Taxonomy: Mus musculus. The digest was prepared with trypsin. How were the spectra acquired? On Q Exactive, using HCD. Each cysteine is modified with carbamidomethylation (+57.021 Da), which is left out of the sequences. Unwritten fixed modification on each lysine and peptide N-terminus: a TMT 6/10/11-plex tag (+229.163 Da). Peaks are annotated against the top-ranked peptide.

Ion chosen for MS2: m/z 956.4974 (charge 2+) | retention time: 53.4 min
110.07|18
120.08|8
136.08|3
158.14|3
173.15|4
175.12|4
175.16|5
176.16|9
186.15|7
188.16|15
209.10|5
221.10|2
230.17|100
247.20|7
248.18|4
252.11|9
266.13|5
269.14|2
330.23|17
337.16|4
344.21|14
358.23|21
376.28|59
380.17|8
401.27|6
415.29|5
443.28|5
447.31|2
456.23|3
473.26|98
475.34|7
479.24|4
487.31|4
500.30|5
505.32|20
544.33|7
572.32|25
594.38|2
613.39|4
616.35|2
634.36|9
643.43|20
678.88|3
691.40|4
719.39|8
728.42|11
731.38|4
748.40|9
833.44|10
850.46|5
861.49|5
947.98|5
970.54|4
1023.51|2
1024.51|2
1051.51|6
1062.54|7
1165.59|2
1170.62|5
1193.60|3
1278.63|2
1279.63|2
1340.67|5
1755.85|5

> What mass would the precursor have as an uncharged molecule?
The m/z less the proton mass (1.00728), all multiplied by 2, is 1910.980 Da.

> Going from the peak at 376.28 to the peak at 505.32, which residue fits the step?
The residue matching the gap of 129.04 is glutamate (E), residue mass 129.04.

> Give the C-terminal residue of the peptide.
Lysine (K).

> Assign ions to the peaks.
376.28 -> y1, 505.32 -> y2, 634.36 -> y3, 748.40 -> y4, 861.49 -> y5, 1193.60 -> y7, 1340.67 -> y8, 358.23 -> b1, 473.26 -> b2, 572.32 -> b3, 719.39 -> b4, 833.44 -> b5, 1051.51 -> b6, 1278.63 -> b8, 487.31 -> y2-H2O, 616.35 -> y3-H2O, 731.38 -> y4-NH3, 1062.54 -> y6-NH3, 456.23 -> b2-NH3, 330.23 -> a1, 544.33 -> a3, 691.40 -> a4, 1023.51 -> a6, 947.98 -> prec-NH3^2, 120.08 -> imm F, 230.17 -> cleaved tag, 1024.51 -> a6+i, 1279.63 -> b8+i

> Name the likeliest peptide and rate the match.
* QDVFNW(+31.99)LNEEK, 0.90

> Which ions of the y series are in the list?
y1, y2, y3, y4, y5, y7 and y8.

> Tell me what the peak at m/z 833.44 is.
The ion at m/z 833.44 is b5, corresponding to the first 5 residues (QDVFN), charge 1+.